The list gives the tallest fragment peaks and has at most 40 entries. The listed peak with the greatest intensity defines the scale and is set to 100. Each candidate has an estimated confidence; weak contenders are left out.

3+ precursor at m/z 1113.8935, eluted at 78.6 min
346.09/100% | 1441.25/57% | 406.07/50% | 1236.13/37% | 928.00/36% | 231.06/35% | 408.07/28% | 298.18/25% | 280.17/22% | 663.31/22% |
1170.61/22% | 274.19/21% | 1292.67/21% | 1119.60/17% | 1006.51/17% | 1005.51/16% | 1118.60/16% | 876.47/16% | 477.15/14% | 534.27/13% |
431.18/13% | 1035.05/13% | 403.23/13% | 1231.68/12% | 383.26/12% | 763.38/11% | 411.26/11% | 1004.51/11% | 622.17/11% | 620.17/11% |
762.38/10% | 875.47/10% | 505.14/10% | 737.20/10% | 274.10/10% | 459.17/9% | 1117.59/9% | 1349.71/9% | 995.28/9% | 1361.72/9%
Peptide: DDDIPSLIMDGVVDLGVIGENELEEVRLER 90%
Monoisotopic mass: 3338.6552 Da
Precursor error: +1.0 ppm
Assigned peaks: 928.00 [y(16)(2+)], 1035.05 [y(18)(2+)], 1170.61 [y(21)(2+)], 1236.13 [y(22)(2+)], 1292.67 [y(23)(2+)], 1441.25 [y(26)(2+)], 231.06 [b(2)], 346.09 [b(3)], 459.17 [b(4)], 431.18 [a(4)], 280.17 [IPS-H2O internal], 298.18 [IPS internal], 383.26 [LGVI internal], 411.26 [IPSL internal]

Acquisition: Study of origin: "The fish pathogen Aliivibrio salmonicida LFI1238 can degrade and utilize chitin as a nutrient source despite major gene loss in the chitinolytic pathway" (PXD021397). Sample: Aliivibrio salmonicida LFI1238. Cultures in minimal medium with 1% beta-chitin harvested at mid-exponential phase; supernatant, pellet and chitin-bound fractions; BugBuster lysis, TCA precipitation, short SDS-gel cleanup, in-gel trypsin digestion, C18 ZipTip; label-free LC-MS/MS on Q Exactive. Conditions of this sample: strain: LFI1238; medium: minimal medium with 1% beta-chitin as sole carbon source; time: mid-exponential phase. Enzyme used for proteolysis: trypsin. Run on Q Exactive, fragmented with HCD.